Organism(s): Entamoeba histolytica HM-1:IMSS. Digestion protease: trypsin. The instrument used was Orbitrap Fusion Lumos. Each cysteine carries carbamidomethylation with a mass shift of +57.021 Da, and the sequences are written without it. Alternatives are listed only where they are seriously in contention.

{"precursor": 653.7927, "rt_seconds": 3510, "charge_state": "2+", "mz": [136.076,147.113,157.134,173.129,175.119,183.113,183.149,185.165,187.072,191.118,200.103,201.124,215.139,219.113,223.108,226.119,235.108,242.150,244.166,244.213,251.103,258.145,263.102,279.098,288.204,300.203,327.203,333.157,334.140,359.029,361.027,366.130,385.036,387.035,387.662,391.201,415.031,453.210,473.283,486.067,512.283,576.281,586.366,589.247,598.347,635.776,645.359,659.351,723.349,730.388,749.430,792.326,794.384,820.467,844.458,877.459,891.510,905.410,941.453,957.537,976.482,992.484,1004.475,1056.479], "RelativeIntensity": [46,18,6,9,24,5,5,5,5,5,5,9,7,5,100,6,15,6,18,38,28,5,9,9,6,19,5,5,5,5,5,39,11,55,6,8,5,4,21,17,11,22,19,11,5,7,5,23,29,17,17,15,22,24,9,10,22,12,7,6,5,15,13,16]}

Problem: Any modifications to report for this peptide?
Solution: Yes, the peptide has oxidation on M9.

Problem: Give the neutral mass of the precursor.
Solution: Neutral mass: 1305.571 Da; formula: (m/z − 1.00728) × 2.

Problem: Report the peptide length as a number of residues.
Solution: Residues: 11.

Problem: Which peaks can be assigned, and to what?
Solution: y(1) (147.113) | y(2) (244.166) | y(3) (391.201) | y(5) (576.281) | y(6) (723.349) | y(7) (794.384) | y(8) (941.453) | y(9) (1056.479) | b(2) (251.103) | b(3) (366.130) | y(3)-CH4SO (327.203) | y(5)-CH4SO (512.283) | y(6)-CH4SO (659.351) | y(7)-CH4SO (730.388) | y(8)-CH4SO (877.459) | y(9)-CH4SO (992.484) | a(2) (223.108) | int FGQ (333.157) | int DFA (334.140) | imm. Y (136.076)

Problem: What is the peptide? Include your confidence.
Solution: SYDFAFGQM[Oxidation]PK, probability 99%

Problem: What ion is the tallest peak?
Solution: m/z: 223.108 | Ion: a(2) | Description: the first 2 residues (SY), charge 1+, minus CO

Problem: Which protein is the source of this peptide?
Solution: Geranylgeranyl transferase type-1 subunit beta (EHI_077230, C4M2T2), residues 192 to 202.

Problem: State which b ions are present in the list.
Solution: b2 and b3.

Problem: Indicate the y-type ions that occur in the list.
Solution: y1, y2, y3, y5, y6, y7, y8 and y9.